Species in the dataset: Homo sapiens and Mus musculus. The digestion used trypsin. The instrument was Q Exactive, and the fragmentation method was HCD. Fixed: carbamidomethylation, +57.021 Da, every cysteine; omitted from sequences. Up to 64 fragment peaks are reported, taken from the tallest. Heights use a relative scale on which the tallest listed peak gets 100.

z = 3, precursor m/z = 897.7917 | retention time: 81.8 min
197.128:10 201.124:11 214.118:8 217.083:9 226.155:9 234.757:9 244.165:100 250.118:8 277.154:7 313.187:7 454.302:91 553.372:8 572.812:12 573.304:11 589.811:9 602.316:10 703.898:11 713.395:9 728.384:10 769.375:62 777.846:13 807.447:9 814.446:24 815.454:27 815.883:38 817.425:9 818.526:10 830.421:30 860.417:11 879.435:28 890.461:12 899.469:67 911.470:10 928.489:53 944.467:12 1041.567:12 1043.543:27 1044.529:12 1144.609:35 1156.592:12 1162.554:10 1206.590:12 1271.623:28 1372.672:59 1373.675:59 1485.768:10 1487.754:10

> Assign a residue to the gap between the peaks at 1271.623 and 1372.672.
Observed 101.049, residue mass 101.048, matched to threonine (T).

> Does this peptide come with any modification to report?
No reportable modification.

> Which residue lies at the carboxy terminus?
The residue is lysine (K).

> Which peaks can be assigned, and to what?
244.17	y2 +PK
454.30	y4 +PL
553.37	y5 +V
713.40	y6 +C
814.45	y7 +T
928.49	y8 +N
1041.57	y9 +L
1156.59	y10 +D
1271.62	y11 +D
1372.67	y12 +T
1485.77	y13 +L
830.42	b8
1043.54	b10 +VN
1206.59	b11 +Y
226.16	y2-18
911.47	b9-18
201.12	a2
197.13	int VP
214.12	int VN
277.15	int YL
1373.68	y12 isotope

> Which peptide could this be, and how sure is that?
VEKDSTGLVNYLTDDLNTCVPLPK
Estimated probability: 99%

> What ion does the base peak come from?
At m/z 244.165: y2, corresponding to the last 2 residues (PK), charge 1+.

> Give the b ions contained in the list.
b8, b10 and b11.

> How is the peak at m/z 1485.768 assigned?
For m/z 1485.768, the assignment is y13: the last 13 residues (LTDDLNTCVPLPK), charge 1+.

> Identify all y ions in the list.
y2, y4, y5, y6, y7, y8, y9, y10, y11, y12 and y13.